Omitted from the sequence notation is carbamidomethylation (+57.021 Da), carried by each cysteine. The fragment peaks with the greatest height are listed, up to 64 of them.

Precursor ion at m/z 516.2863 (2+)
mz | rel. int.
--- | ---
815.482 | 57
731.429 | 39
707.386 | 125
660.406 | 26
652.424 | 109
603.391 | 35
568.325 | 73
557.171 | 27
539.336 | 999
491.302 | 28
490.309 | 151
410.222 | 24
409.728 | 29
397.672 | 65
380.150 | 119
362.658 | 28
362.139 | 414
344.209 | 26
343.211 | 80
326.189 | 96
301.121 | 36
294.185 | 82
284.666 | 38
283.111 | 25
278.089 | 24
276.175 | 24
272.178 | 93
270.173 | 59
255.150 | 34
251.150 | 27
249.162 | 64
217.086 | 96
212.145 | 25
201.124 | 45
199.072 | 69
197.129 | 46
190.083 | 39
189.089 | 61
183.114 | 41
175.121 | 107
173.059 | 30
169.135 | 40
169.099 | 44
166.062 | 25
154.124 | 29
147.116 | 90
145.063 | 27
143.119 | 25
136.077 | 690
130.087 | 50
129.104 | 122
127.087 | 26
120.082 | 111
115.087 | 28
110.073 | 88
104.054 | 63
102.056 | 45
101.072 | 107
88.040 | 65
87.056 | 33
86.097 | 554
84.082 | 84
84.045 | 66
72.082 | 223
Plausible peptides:
1) DTYIPVPAR | 95%
PTMs: none; Calculated monoisotopic mass: 1030.5447 Da; Matched intensity: 64%; Bond coverage: 5 of 8; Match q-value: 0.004; From protein: Elongation factor Tu, mitochondrial (TUFM, P49411); Protein positions: 247-255
Peak identities:
y5: 539.34
imm(Y): 136.08
imm(L/I): 86.10
b3-H2O: 362.14
imm(V): 72.08
b3: 380.15
y6: 652.42
y1: 175.12
y3-NH3: 326.19
b2: 217.09
int PVP: 294.19
y3: 343.21
b2-H2O: 199.07
a1: 88.04
a2: 189.09
y5++: 270.17
y7: 815.48
int PV: 197.13
int PA: 169.10
int PV-CO: 169.14

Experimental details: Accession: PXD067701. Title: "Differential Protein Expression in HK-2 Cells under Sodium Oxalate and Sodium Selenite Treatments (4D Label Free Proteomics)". Species of origin: Homo sapiens. Human proximal tubular HK-2 cells were exposed to sodium oxalate (with sodium selenite also studied) to investigate oxalate-induced injury and ferroptosis by label-free proteomics. These runs hold untreated HK-2 cells and sodium oxalate-treated cells, three replicates each. Proteins were digested with trypsin. Which instrument and fragmentation? Q Exactive and HCD.